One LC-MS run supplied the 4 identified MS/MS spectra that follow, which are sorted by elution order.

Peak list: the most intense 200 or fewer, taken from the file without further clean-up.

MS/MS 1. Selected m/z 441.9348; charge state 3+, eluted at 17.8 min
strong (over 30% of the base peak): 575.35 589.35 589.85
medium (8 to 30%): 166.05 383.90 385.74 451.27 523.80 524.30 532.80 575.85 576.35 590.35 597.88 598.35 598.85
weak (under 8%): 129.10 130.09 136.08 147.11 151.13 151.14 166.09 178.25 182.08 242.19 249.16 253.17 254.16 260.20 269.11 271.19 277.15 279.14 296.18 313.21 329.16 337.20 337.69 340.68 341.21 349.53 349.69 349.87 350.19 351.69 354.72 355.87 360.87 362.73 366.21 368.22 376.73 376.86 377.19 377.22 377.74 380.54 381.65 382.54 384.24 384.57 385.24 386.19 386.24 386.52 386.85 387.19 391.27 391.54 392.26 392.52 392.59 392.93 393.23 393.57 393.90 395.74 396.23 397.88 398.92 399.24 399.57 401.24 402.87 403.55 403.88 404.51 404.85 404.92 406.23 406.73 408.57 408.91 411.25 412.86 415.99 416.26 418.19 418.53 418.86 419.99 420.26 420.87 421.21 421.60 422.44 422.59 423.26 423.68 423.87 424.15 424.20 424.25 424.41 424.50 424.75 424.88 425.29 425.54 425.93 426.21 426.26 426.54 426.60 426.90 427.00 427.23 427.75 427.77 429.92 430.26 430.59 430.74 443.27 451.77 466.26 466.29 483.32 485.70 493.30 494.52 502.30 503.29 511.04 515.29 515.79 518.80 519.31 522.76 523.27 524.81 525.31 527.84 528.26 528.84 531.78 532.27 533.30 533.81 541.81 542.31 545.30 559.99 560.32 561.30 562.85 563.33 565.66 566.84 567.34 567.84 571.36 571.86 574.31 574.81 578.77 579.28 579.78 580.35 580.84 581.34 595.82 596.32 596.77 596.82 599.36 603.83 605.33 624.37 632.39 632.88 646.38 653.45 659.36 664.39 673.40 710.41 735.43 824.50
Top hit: RRYLSPKYIK (95%)
Explained intensity: 25%
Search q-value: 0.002
Annotation:
| m/z | ion |
|---|---|
| 129.10 | y1-H2O |
| 130.09 | y1-NH3 |
| 136.08 | imm(Y) |
| 147.11 | y1 |
| 242.19 | y2-H2O |
| 249.16 | internal-YL-CO |
| 260.20 | y2 |
| 277.15 | internal-YL |
| 296.18 | b2-NH3 |
| 313.21 | b2 |
| 423.26 | y3 |
| 451.27 | b7^2 |
| 451.77 | b7^2 isotope |
| 502.30 | internal-PKYI |
| 523.80 | b8-H2O^2 |
| 524.30 | b8-H2O^2 isotope |
| 524.81 | b8-H2O^2 2nd isotope |
| 525.31 | b8-H2O^2 3rd isotope |
| 532.80 | b8^2 |
| 533.30 | b8^2 isotope |
| 533.81 | b8^2 2nd isotope |
| 575.35 | y9-H2O^2 |
| 575.85 | y9-H2O^2 isotope |
| 576.35 | y9-H2O^2 2nd isotope |
| 580.35 | b9-H2O^2 |
| 580.84 | b9-NH3^2 |
| 581.34 | b9-NH3^2 isotope |
| 659.36 | b5-NH3 |

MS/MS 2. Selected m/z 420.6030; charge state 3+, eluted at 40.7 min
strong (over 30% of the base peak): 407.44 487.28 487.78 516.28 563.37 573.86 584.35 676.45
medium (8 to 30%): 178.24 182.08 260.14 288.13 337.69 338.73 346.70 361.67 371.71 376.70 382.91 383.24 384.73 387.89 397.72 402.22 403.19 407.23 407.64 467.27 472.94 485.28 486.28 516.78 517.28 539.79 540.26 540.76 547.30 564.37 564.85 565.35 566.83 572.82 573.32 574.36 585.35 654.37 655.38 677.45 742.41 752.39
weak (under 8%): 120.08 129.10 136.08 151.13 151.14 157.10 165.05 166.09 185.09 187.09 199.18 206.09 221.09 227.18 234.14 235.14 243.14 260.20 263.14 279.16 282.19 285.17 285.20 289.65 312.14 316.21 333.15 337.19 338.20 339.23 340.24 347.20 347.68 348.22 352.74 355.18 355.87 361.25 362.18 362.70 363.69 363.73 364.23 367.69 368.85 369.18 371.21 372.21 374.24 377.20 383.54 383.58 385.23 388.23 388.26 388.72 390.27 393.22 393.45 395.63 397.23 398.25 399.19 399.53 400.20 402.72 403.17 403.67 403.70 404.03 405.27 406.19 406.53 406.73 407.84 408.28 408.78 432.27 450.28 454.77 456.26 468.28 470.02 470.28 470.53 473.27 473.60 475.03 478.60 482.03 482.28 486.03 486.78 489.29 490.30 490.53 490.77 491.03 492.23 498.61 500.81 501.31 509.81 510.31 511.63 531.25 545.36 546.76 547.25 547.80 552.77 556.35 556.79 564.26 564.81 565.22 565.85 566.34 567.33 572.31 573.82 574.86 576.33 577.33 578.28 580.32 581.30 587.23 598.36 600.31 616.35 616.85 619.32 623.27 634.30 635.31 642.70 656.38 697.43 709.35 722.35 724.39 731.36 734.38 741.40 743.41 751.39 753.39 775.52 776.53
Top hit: RQLSVLFRKL (99%)
Explained intensity: 25%
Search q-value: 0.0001
Annotation:
| m/z | ion |
|---|---|
| 120.08 | imm(F) |
| 234.14 | b4-H2O^2 |
| 243.14 | b4^2 |
| 260.20 | y2 |
| 282.19 | y4^2 |
| 285.17 | b2 |
| 338.73 | y5^2 |
| 339.23 | y5^2 isotope |
| 388.26 | y6^2 |
| 398.25 | b3 |
| 432.27 | internal-FRK |
| 467.27 | b4-H2O |
| 468.28 | b4-H2O isotope |
| 485.28 | b4 |
| 486.28 | b4 isotope |
| 500.81 | b8^2 |
| 501.31 | b8^2 isotope |
| 545.36 | y4-H2O |
| 556.35 | a5 |
| 563.37 | y4 |
| 564.37 | y4 isotope |
| 564.85 | b9^2 |
| 565.35 | b9^2 isotope |
| 565.85 | b9^2 2nd isotope |
| 566.34 | b5-H2O |
| 584.35 | b5 |
| 585.35 | b5 isotope |
| 676.45 | y5 |
| 677.45 | y5 isotope |
| 697.43 | b6 |
| 775.52 | y6 |
| 776.53 | y6 isotope |

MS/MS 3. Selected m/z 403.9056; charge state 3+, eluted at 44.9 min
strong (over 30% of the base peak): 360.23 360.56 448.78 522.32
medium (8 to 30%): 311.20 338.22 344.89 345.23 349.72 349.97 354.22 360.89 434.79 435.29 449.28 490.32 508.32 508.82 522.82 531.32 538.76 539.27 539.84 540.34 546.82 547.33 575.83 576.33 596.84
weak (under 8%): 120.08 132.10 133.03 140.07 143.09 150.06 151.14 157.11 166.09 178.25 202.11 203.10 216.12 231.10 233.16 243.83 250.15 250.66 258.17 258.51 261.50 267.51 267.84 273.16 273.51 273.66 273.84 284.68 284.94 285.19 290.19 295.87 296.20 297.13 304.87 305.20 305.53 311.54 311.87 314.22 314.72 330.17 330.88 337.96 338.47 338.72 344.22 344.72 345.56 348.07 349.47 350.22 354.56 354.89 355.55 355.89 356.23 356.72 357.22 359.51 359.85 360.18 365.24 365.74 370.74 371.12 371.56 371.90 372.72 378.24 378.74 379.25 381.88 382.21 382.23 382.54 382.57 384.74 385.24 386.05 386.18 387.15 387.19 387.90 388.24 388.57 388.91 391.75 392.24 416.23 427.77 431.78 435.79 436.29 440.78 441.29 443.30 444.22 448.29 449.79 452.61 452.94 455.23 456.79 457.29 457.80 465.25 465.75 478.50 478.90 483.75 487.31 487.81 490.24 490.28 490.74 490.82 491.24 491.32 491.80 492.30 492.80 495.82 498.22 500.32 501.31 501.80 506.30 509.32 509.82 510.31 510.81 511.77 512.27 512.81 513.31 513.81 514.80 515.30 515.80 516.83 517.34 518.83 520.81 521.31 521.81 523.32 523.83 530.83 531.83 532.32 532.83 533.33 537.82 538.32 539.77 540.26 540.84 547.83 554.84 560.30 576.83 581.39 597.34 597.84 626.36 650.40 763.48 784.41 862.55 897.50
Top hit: RRLFRAIFM (95%)
Explained intensity: 18%
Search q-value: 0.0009
Annotation:
| m/z | ion |
|---|---|
| 120.08 | imm(F) |
| 150.06 | y1 |
| 157.11 | b2^2 |
| 297.13 | y2 |
| 356.72 | b5-NH3^2 |
| 357.22 | b5-NH3^2 isotope |
| 365.24 | b5^2 |
| 365.74 | b5^2 isotope |
| 391.75 | b6-H2O^2 |
| 392.24 | b6-NH3^2 |
| 448.29 | b7-H2O^2 |
| 448.78 | b7-NH3^2 |
| 449.28 | b7-NH3^2 isotope |
| 449.79 | b7-NH3^2 2nd isotope |
| 457.29 | b7^2 |
| 457.80 | b7^2 isotope |
| 522.32 | b8-NH3^2 |
| 522.82 | b8-NH3^2 isotope |
| 523.32 | b8-NH3^2 2nd isotope |
| 530.83 | b8^2 |
| 784.41 | y6 |
| 897.50 | y7 |

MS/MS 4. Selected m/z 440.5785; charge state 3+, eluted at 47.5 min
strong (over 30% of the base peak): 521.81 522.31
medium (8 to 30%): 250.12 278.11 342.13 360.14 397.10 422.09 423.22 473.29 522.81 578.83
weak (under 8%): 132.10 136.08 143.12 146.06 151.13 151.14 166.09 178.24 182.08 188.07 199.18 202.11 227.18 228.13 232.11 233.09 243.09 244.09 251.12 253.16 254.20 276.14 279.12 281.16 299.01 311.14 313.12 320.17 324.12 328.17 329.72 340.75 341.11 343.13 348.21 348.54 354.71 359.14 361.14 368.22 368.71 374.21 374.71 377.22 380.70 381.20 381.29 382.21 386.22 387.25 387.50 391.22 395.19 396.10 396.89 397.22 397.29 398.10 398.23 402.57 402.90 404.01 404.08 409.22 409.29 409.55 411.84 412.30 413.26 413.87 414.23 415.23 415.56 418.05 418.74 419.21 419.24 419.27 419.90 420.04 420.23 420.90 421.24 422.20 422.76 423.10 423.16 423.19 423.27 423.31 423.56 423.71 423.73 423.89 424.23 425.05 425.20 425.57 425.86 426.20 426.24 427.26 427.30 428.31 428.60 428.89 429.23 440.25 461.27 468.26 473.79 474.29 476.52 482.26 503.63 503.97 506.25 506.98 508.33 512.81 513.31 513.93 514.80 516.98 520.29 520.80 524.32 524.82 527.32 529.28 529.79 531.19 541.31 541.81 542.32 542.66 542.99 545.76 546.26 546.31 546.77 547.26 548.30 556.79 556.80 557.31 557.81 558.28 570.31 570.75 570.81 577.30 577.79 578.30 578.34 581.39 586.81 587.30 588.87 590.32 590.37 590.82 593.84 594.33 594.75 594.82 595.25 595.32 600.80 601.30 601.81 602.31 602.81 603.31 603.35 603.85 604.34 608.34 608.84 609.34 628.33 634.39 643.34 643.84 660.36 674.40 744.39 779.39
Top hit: NYPTWRRTLL (90%)
Explained intensity: 46%
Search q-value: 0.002
Annotation:
| m/z | ion |
|---|---|
| 132.10 | y1 |
| 136.08 | imm(Y) |
| 227.18 | y2-H2O |
| 250.12 | a2 |
| 251.12 | a2 isotope |
| 278.11 | b2 |
| 279.12 | b2 isotope |
| 329.72 | y5^2 |
| 348.21 | y8^3 |
| 348.54 | y8^3 isotope |
| 402.57 | y9^3 |
| 402.90 | y9^3 isotope |
| 422.76 | y6^2 |
| 473.29 | y7^2 |
| 473.79 | y7^2 isotope |
| 474.29 | y7^2 2nd isotope |
| 512.81 | y8-H2O^2 |
| 513.31 | y8-H2O^2 isotope |
| 521.81 | y8^2 |
| 522.31 | y8^2 isotope |
| 522.81 | y8^2 2nd isotope |
| 594.82 | b9^2 |
| 595.32 | b9^2 isotope |
| 603.35 | y9^2 |
| 603.85 | y9^2 isotope |
| 604.34 | y9^2 2nd isotope |
| 660.36 | parent^2 |

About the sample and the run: Organism: Homo sapiens. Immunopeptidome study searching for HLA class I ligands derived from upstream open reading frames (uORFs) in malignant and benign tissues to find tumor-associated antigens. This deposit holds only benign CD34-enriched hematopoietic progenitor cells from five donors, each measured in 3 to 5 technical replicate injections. Experimental condition: material: CD34-enriched hematopoietic progenitor cells from mobilized blood; clinical group: benign (no hematological malignancy); extract: HLA class I peptides (W6/32 immunoaffinity); method: nano-LC-MS/MS, Orbitrap Fusion Lumos, CID, positive. Data were acquired on peptides that had not been treated with a protease. The method of fragmentation was CID.